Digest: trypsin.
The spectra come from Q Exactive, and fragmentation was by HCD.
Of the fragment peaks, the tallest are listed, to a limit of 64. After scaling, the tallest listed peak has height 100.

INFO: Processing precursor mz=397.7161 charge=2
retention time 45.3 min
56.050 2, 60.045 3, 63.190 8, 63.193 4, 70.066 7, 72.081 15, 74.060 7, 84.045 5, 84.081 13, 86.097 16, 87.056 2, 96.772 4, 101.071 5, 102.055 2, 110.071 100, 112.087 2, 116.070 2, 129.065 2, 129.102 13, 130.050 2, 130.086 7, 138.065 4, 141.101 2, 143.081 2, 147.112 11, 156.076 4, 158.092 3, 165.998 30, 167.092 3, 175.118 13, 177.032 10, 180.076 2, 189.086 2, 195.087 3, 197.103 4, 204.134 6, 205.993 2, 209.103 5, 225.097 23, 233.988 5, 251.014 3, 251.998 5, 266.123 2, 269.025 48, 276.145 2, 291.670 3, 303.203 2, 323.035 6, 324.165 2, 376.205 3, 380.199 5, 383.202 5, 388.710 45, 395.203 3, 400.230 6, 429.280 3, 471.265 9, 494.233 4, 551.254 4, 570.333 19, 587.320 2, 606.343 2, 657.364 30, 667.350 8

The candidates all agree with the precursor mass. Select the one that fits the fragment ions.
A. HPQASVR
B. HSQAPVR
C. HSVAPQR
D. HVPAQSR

Option C: HSVAPQR. b and y ions matched: 2 for A, 4 for B, 8 for C and 2 for D.

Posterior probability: 95%
Assigned peaks: 175.118 [y1], 400.230 [y3], 471.265 [y4], 570.333 [y5], 657.364 [y6], 225.097 [b2], 324.165 [b3], 395.203 [b4], 158.092 [y1-17], 383.202 [y3-17], 197.103 [a2], 388.710 [p-18^2], 60.045 [Imm-S], 70.066 [Imm-P], 72.081 [Imm-V], 84.045 [Imm-Q-17], 101.071 [Imm-Q], 110.071 [Imm-H], 112.087 [Imm-R-17]